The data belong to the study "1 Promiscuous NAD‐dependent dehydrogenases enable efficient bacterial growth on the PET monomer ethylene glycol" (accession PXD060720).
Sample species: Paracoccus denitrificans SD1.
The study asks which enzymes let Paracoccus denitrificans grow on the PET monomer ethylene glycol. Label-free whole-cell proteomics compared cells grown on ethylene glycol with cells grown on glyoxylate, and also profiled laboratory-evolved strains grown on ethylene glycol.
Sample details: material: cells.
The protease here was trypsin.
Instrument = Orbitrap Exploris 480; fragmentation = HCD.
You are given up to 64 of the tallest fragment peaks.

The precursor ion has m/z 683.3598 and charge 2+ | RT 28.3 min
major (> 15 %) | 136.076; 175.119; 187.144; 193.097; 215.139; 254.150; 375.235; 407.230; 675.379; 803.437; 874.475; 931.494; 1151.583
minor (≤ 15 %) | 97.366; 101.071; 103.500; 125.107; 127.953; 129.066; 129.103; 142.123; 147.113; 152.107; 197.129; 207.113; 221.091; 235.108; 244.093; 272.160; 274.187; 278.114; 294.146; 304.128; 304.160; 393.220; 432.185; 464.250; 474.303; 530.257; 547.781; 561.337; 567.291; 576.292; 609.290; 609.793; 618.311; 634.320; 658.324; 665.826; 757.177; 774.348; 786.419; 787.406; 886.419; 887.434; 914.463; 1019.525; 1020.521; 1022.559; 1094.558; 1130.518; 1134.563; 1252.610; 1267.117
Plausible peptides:
1. LTGYGAQNSVTVR (0.99)
Mods: none
Theoretical neutral mass: 1364.7048 Da
Error: +0.2 ppm
Backbone bonds with an ion: 11 of 12
Protein match: DUF541 domain-containing protein (Pden_1932, A1B3D1)
Location: 129-141
Taxon: Paracoccus denitrificans
Peaks accounted for: 931.49 y9+, 1151.58 y11+, 675.38 y6+, 136.08 immonium Y, 803.44 y7+, 254.15 b3-H2O+, 187.14 a2+, 874.48 y8+, 215.14 b2+, 175.12 y1+, 375.24 y3+, 193.10 int GY-CO, 561.34 y5+, 1094.56 y10+, 101.07 immonium Q, 197.13 b2-H2O+, 474.30 y4+, 547.78 y10++, 278.11 int GYG, 914.46 y9-NH3+, 272.16 b3+, 221.09 int GY, 274.19 y2+, 1134.56 y11-NH3+, 393.22 y7-H2O++, 576.29 y11++, 129.07 int GA, 567.29 y11-H2O++